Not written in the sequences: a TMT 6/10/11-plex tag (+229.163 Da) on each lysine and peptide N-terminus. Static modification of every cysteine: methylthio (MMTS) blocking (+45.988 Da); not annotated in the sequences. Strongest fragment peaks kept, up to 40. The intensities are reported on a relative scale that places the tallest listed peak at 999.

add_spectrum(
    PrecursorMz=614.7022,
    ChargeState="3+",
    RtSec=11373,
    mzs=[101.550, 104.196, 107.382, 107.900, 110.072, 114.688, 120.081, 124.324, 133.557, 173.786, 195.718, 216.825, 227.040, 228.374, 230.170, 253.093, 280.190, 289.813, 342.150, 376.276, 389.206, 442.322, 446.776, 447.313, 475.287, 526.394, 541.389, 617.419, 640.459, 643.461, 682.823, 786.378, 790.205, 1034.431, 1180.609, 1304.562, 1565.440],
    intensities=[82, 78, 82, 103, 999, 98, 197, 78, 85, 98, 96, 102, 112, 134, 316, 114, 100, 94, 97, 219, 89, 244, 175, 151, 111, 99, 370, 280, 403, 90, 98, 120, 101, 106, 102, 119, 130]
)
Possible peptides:
- VLVVHDGFEGLAK	firm, 99%
Theoretical neutral mass: 1841.0817 Da; Precursor mass error: +1.7 ppm; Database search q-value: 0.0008; Taxon: Oryctolagus cuniculus; Neutral mass: 1841.085 Da
Matched peaks: 110.072 (imm(H)); 640.459 (b4); 541.389 (b3); 230.170 (cleaved tag); 617.419 (y4); 442.322 (b2); 376.276 (y1); 120.081 (imm(F)); 446.776 (b6^2+); 447.313 (y2); 253.093 (internal HD); 475.287 (b7^2+)

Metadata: Sample organism: Oryctolagus cuniculus. Sample details: strain: New Zealand White; material: left ventricular myocardium; tmt channels: daunorubicin-treated and saline control, 3 animals each. For digestion, trypsin was used. Recorded with HCD fragmentation (instrument: Q Exactive).